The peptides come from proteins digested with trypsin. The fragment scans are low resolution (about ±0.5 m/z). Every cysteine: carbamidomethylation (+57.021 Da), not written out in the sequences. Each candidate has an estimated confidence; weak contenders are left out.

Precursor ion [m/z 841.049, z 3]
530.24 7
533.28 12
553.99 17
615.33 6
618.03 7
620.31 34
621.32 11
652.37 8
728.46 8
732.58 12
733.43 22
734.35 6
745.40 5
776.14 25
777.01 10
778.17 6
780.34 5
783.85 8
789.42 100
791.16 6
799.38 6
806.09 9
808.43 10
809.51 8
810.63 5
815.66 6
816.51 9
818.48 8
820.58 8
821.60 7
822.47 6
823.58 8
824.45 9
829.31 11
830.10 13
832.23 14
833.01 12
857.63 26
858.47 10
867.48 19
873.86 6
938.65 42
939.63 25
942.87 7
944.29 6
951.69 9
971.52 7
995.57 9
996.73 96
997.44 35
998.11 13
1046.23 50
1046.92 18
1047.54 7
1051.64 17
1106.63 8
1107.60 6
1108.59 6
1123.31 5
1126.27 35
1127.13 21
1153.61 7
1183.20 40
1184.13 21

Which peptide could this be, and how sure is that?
{"GVNCVDYYSGGDKPYLISGADDR": 0.99}

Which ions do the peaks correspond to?
789.42 is y21+++ | 996.73 is y18++ | 1046.23 is y19++ | 938.65 is y17++ | 1183.20 is y21++ | 1126.27 is y20++ | 620.31 is y6+ | 857.63 is y16++ | 776.14 is y15++ | 733.43 is y7+ | 553.99 is y10++ | 732.58 is y14++ | 533.28 is y5+ | 621.32 is y6+ isotope | 808.43 is b7+ | 951.69 is b17++ | 1106.63 is y10+ | 530.24 is b5+ | 618.03 is y11++ | 971.52 is b8+ | 1107.60 is y10+ isotope | 734.35 is y7+ isotope